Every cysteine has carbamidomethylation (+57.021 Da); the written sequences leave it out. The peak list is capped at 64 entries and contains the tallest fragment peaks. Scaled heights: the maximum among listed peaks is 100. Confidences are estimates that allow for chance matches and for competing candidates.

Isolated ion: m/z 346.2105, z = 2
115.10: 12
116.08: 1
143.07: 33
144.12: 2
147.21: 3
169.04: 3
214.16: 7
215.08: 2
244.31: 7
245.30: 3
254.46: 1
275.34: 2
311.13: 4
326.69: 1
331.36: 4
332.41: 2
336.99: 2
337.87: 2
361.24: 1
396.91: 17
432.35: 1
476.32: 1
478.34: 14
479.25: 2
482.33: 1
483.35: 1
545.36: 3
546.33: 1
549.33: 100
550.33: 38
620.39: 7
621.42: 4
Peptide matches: {"AAAFALK": "99%"}
PTMs: none; Molecular formula: C33H54N8O8; Theoretical neutral mass: 690.4065 Da; Error: -0.0 ppm; Share of listed intensity explained: 82%; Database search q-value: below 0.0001; Residues the ladder does not order: A5-L6
Peak labels: 147.21 (y1) | 331.36 (y3) | 478.34 (y4) | 549.33 (y5) | 275.34 (y5²⁺) | 620.39 (y6) | 143.07 (b2) | 214.16 (b3) | 361.24 (b4) | 545.36 (b6) | 115.10 (a2) | 479.25 (y4 iso1) | 546.33 (b6 iso1) | 550.33 (y5 iso1) | 621.42 (y6 iso1)

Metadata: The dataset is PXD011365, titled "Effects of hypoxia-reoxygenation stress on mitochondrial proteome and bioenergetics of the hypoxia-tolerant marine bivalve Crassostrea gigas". Derived from Magallana gigas. Protease used: trypsin. Fragments were measured at unit resolution, so match them within 0.5 m/z.